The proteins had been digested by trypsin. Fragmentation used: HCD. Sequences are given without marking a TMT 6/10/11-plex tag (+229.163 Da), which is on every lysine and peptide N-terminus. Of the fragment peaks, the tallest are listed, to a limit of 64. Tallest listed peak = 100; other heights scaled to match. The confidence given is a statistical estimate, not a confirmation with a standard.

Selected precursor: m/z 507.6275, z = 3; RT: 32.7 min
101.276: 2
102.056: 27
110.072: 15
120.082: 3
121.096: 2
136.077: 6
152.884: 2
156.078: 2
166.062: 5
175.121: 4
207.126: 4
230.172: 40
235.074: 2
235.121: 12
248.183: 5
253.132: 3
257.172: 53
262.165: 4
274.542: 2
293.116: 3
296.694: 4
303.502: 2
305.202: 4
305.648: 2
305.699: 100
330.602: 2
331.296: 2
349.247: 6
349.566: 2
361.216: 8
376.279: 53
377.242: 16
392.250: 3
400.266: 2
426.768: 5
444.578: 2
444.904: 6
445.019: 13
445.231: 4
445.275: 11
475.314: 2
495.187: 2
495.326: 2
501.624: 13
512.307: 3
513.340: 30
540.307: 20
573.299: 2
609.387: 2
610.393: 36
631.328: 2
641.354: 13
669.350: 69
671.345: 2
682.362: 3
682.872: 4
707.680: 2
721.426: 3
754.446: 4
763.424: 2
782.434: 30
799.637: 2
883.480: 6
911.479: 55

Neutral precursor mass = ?
Applying (m/z − 1.00728) × 3 yields 1519.861 Da.

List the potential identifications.
FYELEPHK [0.99]

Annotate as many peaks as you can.
102.06 -> immonium E, 110.07 -> immonium H, 120.08 -> immonium F, 136.08 -> immonium Y, 207.13 -> int PH-CO, 230.17 -> intact tag, 235.12 -> int PH, 257.17 -> y2 2+, 293.12 -> int YE, 305.70 -> y3 2+, 349.25 -> a1, 361.22 -> y4-H2O 2+, 376.28 -> y1, 377.24 -> b1, 426.77 -> y5 2+, 495.33 -> y2-H2O, 501.62 -> precursor-H2O 3+, 512.31 -> a2, 513.34 -> y2, 540.31 -> b2, 573.30 -> b7 2+, 610.39 -> y3, 641.35 -> a3, 669.35 -> b3, 721.43 -> y4-H2O, 782.43 -> b4, 883.48 -> a5, 911.48 -> b5

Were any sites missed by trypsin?
Zero missed sites.

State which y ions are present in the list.
y1, y2, y3 and y5.